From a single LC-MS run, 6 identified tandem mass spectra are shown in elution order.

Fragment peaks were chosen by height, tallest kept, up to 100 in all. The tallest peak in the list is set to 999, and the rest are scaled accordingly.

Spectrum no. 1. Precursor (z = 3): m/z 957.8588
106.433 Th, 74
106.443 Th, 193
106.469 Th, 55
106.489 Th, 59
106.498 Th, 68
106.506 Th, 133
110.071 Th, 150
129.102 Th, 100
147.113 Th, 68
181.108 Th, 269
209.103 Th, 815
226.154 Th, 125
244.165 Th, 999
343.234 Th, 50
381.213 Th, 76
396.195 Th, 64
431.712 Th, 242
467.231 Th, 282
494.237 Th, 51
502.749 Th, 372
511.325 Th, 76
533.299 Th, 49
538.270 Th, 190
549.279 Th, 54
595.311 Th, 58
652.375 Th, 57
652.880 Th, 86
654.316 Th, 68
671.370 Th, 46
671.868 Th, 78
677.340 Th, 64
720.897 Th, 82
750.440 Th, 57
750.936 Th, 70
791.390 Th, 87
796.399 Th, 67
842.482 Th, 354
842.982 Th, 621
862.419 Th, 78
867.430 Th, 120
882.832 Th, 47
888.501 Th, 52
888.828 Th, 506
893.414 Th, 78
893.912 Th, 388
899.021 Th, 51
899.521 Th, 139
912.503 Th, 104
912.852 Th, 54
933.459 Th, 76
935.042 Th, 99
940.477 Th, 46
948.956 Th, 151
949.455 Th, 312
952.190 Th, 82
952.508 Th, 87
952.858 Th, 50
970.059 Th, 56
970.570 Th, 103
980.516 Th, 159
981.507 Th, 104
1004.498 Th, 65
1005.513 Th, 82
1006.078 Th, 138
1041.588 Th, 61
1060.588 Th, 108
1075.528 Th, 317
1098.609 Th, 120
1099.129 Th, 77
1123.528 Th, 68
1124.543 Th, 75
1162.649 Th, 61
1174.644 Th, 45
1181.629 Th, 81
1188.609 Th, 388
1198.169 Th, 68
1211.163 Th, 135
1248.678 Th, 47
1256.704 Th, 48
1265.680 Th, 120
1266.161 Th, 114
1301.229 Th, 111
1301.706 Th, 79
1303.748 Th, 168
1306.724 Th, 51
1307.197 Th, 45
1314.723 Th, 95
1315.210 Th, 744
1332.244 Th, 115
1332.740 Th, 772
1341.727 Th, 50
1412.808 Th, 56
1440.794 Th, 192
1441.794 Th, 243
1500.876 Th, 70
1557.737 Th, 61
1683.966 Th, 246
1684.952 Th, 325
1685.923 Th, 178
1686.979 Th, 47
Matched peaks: 147.113 is y1; 244.165 is y2; 343.234 is y3; 511.325 is y5; 1303.748 is y13; 652.375 is y13^2; 750.440 is y15^2; 1683.966 is y17; 842.482 is y17^2; 899.021 is y18^2; 970.059 is y20^2; 1332.244 is y28^2; 209.103 is b2; 549.279 is b6; 677.340 is b7; 791.390 is b8; 396.195 is b8^2; 862.419 is b9; 431.712 is b9^2; 933.459 is b10; 467.231 is b10^2; 1004.498 is b11; 502.749 is b11^2; 1075.528 is b12; 538.270 is b12^2; 1188.609 is b13; 1314.723 is b28^2; 129.102 is y1-H2O; 226.154 is y2-H2O; 494.237 is b11-NH3^2; 181.108 is a2; 952.190 is precursor-NH3^3; 381.213 is int(PSPV); 110.071 is H immonium; 652.880 is y13^2 13C; 750.936 is y15^2 13C; 842.982 is y17^2 13C
Proposed peptide: HAPATAQNAAAAIPSPVPATRPAQAPAVPK (confident, 99%)
Error: +1.1 ppm
Share of listed intensity explained: 47%
Precursor neutral mass: 2870.555 Da

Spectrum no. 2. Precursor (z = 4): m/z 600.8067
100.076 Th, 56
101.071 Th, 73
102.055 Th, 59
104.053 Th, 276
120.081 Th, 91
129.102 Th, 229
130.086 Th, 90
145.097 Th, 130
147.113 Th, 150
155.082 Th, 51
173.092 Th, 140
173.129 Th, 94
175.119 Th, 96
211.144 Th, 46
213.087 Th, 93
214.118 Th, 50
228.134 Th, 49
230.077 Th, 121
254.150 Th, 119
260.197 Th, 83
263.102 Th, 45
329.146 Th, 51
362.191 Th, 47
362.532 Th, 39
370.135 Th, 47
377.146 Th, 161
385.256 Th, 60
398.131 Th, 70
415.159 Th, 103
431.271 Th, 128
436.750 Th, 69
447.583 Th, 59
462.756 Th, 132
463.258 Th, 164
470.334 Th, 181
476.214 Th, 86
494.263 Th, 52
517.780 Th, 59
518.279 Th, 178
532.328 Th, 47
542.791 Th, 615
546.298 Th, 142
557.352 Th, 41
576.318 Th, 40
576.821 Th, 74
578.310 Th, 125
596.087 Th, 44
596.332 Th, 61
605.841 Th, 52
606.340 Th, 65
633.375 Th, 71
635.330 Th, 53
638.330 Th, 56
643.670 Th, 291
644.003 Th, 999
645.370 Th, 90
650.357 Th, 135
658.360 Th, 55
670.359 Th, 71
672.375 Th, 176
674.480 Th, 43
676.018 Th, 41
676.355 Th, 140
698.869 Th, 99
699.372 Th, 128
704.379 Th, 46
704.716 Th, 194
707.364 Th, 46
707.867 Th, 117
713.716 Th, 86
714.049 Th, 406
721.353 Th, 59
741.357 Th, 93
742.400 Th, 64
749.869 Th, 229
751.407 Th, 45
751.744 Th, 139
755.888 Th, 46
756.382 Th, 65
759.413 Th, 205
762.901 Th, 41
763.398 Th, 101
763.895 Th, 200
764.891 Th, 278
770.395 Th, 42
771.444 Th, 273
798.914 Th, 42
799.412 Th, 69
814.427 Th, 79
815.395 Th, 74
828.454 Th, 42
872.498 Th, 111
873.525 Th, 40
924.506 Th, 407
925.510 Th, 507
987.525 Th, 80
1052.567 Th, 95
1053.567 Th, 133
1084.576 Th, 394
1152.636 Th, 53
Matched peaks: 175.119 is y1; 431.271 is y4; 546.298 is y5; 645.370 is y6; 759.413 is y7; 872.498 is y8; 436.750 is y8^2; 987.525 is y9; 494.263 is y9^2; 1084.576 is y10; 542.791 is y10^2; 362.191 is y10^3; 578.310 is y11^2; 635.330 is y12^2; 721.353 is y14^2; 749.869 is y15^2; 815.395 is y16^2; 557.352 is b5; 672.375 is b6; 771.444 is b7; 741.357 is y15-NH3^2; 230.077 is int(GGD); 329.146 is int(NVD); 104.053 is M immonium
Proposed peptide: MKIALDVMGGDNAPDINVDGAKR (confident, 99%)
Error: +1.7 ppm
Share of listed intensity explained: 29%
Precursor neutral mass: 2399.198 Da
Probable second peptide in the scan: ATVNDFVQPGHTFPLR/3 at m/z 600.31, with 173.092 is b2; 385.256 is y3; 532.328 is y4; 633.375 is y5; 924.506 is y8; 1052.567 is y9

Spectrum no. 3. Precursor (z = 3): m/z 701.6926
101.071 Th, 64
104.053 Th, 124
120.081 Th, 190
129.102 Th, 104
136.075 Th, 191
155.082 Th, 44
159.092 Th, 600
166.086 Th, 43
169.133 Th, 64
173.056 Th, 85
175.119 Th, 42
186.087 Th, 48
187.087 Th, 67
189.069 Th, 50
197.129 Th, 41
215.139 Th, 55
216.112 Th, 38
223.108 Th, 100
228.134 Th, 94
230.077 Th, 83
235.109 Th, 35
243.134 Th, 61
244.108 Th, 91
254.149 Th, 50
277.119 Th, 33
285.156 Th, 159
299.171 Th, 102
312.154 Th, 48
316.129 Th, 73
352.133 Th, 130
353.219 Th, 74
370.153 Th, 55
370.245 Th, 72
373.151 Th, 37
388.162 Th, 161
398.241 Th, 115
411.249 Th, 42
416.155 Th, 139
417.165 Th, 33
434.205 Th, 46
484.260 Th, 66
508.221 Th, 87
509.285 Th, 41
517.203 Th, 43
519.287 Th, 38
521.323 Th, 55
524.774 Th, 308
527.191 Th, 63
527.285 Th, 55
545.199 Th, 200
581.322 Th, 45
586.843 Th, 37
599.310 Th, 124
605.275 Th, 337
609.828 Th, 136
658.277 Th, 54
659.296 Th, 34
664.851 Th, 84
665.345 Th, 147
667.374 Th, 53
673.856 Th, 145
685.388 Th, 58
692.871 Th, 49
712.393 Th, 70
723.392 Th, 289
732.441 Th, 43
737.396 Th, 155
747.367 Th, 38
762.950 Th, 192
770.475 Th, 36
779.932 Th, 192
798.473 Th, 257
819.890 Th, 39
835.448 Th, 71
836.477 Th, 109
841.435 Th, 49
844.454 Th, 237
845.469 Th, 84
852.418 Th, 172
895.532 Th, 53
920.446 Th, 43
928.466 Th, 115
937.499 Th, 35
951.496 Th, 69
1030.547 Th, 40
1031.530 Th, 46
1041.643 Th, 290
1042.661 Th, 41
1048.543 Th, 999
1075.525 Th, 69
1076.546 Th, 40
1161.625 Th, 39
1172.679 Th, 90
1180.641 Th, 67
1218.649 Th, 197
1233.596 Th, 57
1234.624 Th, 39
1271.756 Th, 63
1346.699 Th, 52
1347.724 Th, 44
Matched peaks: 519.287 is y4; 737.396 is y6; 852.418 is y7; 951.496 is y8; 1048.543 is y9; 524.774 is y9^2; 1161.625 is y10; 581.322 is y10^2; 1218.649 is y11; 609.828 is y11^2; 1346.699 is y12; 673.856 is y12^2; 723.392 is y13^2; 779.932 is y14^2; 844.454 is y15^2; 937.499 is y16^2; 173.056 is b2; 230.077 is b3; 416.155 is b4; 545.199 is b5; 658.277 is b6; 129.102 is y1-H2O; 664.851 is y12-H2O^2; 665.345 is y12-NH3^2; 835.448 is y15-H2O^2; 527.191 is b5-H2O; 388.162 is a4; 517.203 is a5; 169.133 is int(PV-CO); 186.087 is int(QG); 197.129 is int(PV); 215.139 is int(EI-CO); 216.112 is int(GW-CO); 228.134 is int(VQ); 235.109 is int(FS); 243.134 is int(EI); 244.108 is int(GW); 285.156 is int(VQG); 299.171 is int(QGL); 312.154 is int(PVD); 316.129 is int(WE); 373.151 is int(GWE); 398.241 is int(IVQG); 101.071 is Q immonium; 120.081 is F immonium; 159.092 is W immonium
Proposed peptide: DGGWEIVQGLPVDAFSREK (confident, 99%)
Error: +6.0 ppm
Share of listed intensity explained: 60%
Precursor neutral mass: 2102.056 Da
Probable second peptide in the scan: MGYLFEEGTFSEIGMHVR/3 at m/z 701.66, with 175.119 is y1; 189.069 is b2; 352.133 is b3; 411.249 is y3; 599.310 is y5; 712.393 is y6; 841.435 is y7; 928.466 is y8; 1233.596 is y11

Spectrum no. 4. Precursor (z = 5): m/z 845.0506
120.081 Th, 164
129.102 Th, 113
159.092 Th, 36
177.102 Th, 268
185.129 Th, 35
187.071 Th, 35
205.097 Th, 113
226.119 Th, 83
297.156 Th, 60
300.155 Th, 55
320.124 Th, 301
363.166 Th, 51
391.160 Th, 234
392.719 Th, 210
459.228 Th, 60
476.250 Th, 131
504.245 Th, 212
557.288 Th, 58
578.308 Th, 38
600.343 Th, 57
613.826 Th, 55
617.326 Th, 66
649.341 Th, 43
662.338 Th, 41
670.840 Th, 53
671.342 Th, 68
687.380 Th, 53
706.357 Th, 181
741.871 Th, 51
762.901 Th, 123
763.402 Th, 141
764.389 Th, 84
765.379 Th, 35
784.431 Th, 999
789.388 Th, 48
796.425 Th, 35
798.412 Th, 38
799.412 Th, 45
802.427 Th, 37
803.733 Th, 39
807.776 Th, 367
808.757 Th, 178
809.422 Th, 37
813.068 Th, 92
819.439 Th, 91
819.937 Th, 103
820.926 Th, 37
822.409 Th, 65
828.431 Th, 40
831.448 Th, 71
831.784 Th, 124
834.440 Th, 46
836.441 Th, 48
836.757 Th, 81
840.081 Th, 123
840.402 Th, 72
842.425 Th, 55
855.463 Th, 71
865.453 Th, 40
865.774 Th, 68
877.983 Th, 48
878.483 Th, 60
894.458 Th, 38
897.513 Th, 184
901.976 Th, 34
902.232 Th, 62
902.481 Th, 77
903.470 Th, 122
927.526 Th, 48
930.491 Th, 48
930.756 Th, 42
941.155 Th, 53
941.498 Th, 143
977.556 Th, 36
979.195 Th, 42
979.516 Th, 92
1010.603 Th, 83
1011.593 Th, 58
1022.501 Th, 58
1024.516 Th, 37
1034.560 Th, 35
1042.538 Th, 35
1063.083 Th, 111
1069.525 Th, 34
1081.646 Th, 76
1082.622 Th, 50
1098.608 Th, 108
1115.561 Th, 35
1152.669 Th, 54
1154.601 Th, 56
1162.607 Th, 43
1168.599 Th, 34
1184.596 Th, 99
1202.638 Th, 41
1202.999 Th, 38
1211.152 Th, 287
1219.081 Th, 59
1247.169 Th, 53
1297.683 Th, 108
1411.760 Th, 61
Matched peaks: 600.343 is y5; 687.380 is y6; 784.431 is y7; 392.719 is y7^2; 897.513 is y8; 1010.603 is y9; 1081.646 is y10; 1152.669 is y11; 877.983 is y16^2; 927.526 is y17^2; 1034.560 is y19^2; 1063.083 is y20^2; 1098.608 is y21^2; 1162.607 is y22^2; 1211.152 is y23^2; 807.776 is y23^3; 831.448 is y24^3; 205.097 is b2; 320.124 is b3; 391.160 is b4; 504.245 is b5; 617.326 is b6; 865.453 is b16^2; 1184.596 is b23^2; 1202.638 is y23-NH3^2; 1069.525 is b10-NH3; 764.389 is b14-H2O^2; 820.926 is b15-H2O^2; 177.102 is a2; 363.166 is a4; 476.250 is a5; 185.129 is int(AL); 187.071 is int(DA); 226.119 is int(PQ); 297.156 is int(APQ); 300.155 is int(DAL); 120.081 is F immonium; 831.784 is y24^3 13C; 878.483 is y16^2 13C
Proposed peptide: GFDALINQNLSRESLAAPQAGDVVHQLSHAAIIPSSLQPR (confident, 99%)
Error: +1.8 ppm
Share of listed intensity explained: 56%
Precursor neutral mass: 4220.217 Da

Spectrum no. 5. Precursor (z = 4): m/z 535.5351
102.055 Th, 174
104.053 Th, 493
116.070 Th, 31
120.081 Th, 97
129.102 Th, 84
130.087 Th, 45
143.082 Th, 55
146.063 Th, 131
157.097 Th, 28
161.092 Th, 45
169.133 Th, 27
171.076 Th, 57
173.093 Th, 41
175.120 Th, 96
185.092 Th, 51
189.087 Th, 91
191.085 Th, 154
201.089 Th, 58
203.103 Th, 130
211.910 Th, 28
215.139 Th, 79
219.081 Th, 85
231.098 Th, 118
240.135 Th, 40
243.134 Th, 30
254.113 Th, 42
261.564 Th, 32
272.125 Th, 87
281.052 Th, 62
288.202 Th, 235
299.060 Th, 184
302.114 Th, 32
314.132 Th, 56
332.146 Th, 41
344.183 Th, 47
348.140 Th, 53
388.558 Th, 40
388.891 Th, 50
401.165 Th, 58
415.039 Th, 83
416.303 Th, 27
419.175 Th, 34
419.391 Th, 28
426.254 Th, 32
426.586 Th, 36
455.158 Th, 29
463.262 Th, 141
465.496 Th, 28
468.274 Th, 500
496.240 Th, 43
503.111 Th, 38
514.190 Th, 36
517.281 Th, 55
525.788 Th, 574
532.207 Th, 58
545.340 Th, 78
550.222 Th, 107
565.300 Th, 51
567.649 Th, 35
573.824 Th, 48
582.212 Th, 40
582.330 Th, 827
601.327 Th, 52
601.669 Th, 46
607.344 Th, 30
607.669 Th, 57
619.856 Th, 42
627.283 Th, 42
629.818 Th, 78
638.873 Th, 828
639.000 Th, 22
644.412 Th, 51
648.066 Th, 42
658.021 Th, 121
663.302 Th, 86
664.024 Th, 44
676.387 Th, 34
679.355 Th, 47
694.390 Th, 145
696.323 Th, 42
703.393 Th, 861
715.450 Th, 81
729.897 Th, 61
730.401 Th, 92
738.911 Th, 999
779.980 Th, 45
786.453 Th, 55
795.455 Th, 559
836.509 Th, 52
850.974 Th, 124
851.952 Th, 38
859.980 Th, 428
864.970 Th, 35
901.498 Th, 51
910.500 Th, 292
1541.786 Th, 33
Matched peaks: 175.120 is y1; 288.202 is y2; 468.274 is y7^2; 525.788 is y8^2; 582.330 is y9^2; 388.558 is y9^3; 638.873 is y10^2; 426.254 is y10^3; 703.393 is y11^2; 738.911 is y12^2; 795.455 is y13^2; 859.980 is y14^2; 910.500 is y15^2; 607.344 is y15^3; 219.081 is b2; 550.222 is b5; 663.302 is b6; 517.281 is y8-NH3^2; 573.824 is y9-NH3^2; 694.390 is y11-H2O^2; 729.897 is y12-H2O^2; 730.401 is y12-NH3^2; 786.453 is y13-H2O^2; 850.974 is y14-H2O^2; 901.498 is y15-H2O^2; 302.114 is b3-H2O; 532.207 is b5-H2O; 191.085 is a2; 161.092 is int(ST-CO); 171.076 is int(ST-H2O); 173.093 is int(AE-CO); 185.092 is int(TT-H2O); 189.087 is int(ST); 201.089 is int(AE); 203.103 is int(TT); 215.139 is int(EL-CO); 231.098 is int(TE); 243.134 is int(EL); 314.132 is int(TTE-H2O); 332.146 is int(TTE); 344.183 is int(TEL); 419.175 is int(STTE); 102.055 is E immonium; 104.053 is M immonium; 120.081 is F immonium; 388.891 is y9^3 13C; 426.586 is y10^3 13C
Proposed peptide: MSTTELAELIDSKFRELR (confident, 99%)
Error: +3.3 ppm
Share of listed intensity explained: 78%
Precursor neutral mass: 2138.111 Da

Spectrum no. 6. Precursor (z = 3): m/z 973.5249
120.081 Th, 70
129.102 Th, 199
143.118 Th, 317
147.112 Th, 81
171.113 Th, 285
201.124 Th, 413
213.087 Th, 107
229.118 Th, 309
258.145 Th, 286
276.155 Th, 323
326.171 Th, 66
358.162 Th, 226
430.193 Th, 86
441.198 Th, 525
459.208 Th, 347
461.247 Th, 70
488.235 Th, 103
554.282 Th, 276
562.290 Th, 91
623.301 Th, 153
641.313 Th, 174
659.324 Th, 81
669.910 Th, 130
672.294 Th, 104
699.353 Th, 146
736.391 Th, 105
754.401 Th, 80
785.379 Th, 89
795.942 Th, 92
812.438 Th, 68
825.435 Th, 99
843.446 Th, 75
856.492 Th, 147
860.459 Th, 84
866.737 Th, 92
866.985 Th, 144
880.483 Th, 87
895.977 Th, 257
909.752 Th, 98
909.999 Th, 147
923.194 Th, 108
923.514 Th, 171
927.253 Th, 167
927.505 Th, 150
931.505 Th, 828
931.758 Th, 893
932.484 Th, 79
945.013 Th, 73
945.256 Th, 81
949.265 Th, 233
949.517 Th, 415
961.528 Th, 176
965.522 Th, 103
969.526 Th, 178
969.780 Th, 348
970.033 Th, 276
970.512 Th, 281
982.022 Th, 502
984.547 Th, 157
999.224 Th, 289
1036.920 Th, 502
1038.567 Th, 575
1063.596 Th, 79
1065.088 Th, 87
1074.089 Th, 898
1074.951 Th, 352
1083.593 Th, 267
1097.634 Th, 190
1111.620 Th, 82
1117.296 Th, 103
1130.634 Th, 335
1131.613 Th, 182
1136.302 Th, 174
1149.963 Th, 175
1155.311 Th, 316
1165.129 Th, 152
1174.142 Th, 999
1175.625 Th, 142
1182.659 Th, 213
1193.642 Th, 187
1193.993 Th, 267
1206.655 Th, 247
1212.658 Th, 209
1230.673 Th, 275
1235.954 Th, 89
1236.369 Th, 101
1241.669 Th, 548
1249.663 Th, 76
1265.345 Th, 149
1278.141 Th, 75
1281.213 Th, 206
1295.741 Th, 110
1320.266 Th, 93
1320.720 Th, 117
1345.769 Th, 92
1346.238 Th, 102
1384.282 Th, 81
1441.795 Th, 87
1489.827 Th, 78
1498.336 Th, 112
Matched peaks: 461.247 is y5; 562.290 is y6; 699.353 is y7; 812.438 is y8; 970.512 is y10; 1083.593 is y11; 1182.659 is y12; 1295.741 is y13; 1489.827 is y15; 795.942 is y16^2; 860.459 is y17^2; 895.977 is y18^2; 931.505 is y19^2; 982.022 is y20^2; 1038.567 is y21^2; 1074.089 is y22^2; 1130.634 is y23^2; 1174.142 is y24^2; 1230.673 is y25^2; 1281.213 is y26^2; 229.118 is b2; 358.162 is b3; 459.208 is b4; 659.324 is b6; 843.446 is b8; 1065.088 is y22-H2O^2; 1165.129 is y24-H2O^2; 441.198 is b4-H2O; 554.282 is b5-H2O; 641.313 is b6-H2O; 754.401 is b7-H2O; 825.435 is b8-H2O; 201.124 is a2; 143.118 is int(LG-CO); 171.113 is int(LG)
Proposed peptide: DLETISLALTAAETGHLVLGTLHTGSAAR (confident, 99%)
Error: +0.7 ppm
Share of listed intensity explained: 46%
Precursor neutral mass: 2917.553 Da

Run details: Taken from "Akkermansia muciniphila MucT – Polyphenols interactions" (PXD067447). Sample origin: Akkermansia muciniphila ATCC BAA-835. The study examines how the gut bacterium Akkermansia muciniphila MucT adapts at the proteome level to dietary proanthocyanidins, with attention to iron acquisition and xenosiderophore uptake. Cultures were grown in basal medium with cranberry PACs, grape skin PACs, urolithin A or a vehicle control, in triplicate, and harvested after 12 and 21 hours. Sample conditions: strain: MucT (ATCC BAA-835); material: cells; medium: basal medium; treatment: vehicle control; time: 12 h. Proteolysis: trypsin. Spectra were acquired by HCD fragmentation; the instrument was Orbitrap Exploris 480.